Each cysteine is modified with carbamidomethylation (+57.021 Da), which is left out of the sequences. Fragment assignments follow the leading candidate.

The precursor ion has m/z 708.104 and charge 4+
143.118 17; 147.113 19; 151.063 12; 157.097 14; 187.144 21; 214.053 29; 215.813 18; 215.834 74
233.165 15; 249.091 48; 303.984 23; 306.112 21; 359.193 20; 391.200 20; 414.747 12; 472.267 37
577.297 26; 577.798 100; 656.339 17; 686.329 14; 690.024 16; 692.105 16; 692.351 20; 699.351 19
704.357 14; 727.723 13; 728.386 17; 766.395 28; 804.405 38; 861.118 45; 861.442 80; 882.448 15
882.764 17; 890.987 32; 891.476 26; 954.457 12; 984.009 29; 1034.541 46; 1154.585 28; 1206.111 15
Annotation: b2 (249.091), y18++ (1034.541), y23+++ (861.118), y21+++ (804.405), y8++ (472.267), y15++ (890.987), y17++ (984.009), b3 (306.112), precursor-CH4SO++++ isotope (692.351), y1 (147.113), y17+++ (656.339), y18+++ (690.024), precursor-CH4SO++++ (692.105), y21++ (1206.111), y19+++ (727.723), y7++ (414.747)
Interpretation: TM(ox)GIDDLTGEPLVQREDDRPETVVK (very likely, 90%)
Molecular formula: C118H197N33O45S
Cleavages seen: 10 of 24
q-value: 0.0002
Protein match: GTP:AMP phosphotransferase AK3, mitochondrial (AK3, P08760)
Position in protein: 147-171
Neutral mass: 2828.387 Da

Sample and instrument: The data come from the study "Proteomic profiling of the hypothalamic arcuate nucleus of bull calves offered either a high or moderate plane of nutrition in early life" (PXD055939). The sample analysed here came from Bos taurus. Experimental condition: material: hypothalamic arcuate nucleus. Digestion was done with trypsin. Fragmentation by HCD; spectra measured on Q Exactive HF.